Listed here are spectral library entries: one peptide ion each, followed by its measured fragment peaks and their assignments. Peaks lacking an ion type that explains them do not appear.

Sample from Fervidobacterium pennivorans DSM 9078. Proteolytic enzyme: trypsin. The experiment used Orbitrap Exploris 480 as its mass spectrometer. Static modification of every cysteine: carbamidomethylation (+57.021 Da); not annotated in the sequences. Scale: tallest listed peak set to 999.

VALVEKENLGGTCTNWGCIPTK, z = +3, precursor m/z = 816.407
345.2130 999 y3
171.1127 510 b2
675.3488 413 y6
284.1968 328 b3
143.1177 306 a2
129.1022 293 y1-18
861.4284 260 y7
147.1126 207 y1
975.4711 204 y8
1076.5175 181 y9
248.1606 171 y2
133.0428 135 immonium C(cam)
159.0915 127 immonium W
883.4864 120 b8
458.2983 107 y4
996.5704 93 b9
1236.5503 92 y10
1451.6412 89 y13
327.2025 87 y3-18
240.1340 85 int. EK-18
185.1643 83 int. LV-28
383.2654 69 b4
199.1078 62 int. PT
213.1597 59 int. LV
130.0860 58 y1-17
355.2695 58 a4
618.3289 54 y5
258.1448 53 int. EK
How sure: 0.99

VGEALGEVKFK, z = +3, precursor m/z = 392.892
129.1019 999 a2
707.4062 796 y6
258.1080 537 int. GEA
120.0805 490 immonium F
147.1123 407 y1
294.1821 266 y2
130.0860 254 y1-17
820.4943 233 y7
157.0968 208 b2
891.5311 197 y8
521.3450 165 y4
410.7501 152 y7^2+
How sure: 0.99

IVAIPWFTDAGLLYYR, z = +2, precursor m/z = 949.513
1501.7456 999 y12
284.1964 884 b3
213.1594 604 b2
1218.6127 229 y10
855.4704 212 y7
185.1644 195 a2
284.1392 157 int. PW
1071.5459 155 y9
256.1440 117 int. PW-28
1404.6967 82 y11
369.2850 81 a4
970.4946 62 y8
784.4350 58 y6
431.2064 45 int. PWF
175.1186 45 y1
751.3751 44 y12^2+
1685.8698 38 y14
120.0805 30 immonium F
501.2444 29 y3
614.3254 25 y4
647.2833 24 int. PWFTD
159.0909 23 immonium W
397.2809 23 b4
338.1819 19 y2
1483.7341 18 y12-18
1614.8381 17 y13
How sure: 0.99